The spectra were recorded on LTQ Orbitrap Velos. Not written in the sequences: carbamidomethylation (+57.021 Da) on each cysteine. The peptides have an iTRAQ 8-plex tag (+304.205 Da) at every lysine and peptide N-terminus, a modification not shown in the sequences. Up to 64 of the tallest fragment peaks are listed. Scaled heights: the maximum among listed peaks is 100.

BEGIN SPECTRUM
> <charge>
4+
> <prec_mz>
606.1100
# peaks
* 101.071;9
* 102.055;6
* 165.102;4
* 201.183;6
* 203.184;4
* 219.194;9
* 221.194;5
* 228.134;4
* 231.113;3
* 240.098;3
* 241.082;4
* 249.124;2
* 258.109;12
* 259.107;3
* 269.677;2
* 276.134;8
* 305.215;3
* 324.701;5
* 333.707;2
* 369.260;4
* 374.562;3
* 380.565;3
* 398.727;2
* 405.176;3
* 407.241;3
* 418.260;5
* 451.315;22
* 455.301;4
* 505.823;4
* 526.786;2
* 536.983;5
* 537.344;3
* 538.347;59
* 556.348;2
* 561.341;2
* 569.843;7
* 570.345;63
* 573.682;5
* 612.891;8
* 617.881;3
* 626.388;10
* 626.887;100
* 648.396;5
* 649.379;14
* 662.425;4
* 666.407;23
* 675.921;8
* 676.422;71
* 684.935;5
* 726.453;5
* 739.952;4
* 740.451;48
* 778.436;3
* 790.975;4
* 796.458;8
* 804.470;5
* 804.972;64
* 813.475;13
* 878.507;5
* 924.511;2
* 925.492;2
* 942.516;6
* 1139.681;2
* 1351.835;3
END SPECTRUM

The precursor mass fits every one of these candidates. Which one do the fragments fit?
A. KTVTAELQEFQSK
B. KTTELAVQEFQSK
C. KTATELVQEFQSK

Pick C, KTATELVQEFQSK.

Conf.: 99%
Explained peaks: Imm-Q (101.071) | Imm-E (102.055) | internal VQ (228.134) | internal QE-H2O (240.098) | internal QE (258.109) | internal QE iso1 (259.107) | y2^2+ (269.677) | internal FQ (276.134) | whole tag (305.215) | y3-H2O^2+ (324.701) | y3^2+ (333.707) | b1^2+ (369.260) | y4-NH3^2+ (398.727) | internal QEF (405.176) | y4^2+ (407.241) | y1 (451.315) | b3^2+ (455.301) | b4^2+ (505.823) | y6-H2O^2+ (526.786) | y2 (538.347) | b5-H2O^2+ (561.341) | b5^2+ (570.345) | b6-H2O^2+ (617.881) | b6^2+ (626.887) | y3-H2O (648.396) | y3-NH3 (649.379) | y3 (666.407) | b7^2+ (676.422) | b8^2+ (740.451) | b9^2+ (804.972) | y4 (813.475) | b10^2+ (878.507) | y5-H2O (924.511) | y5-NH3 (925.492) | y5 (942.516) | b5 (1139.681) | b7 (1351.835)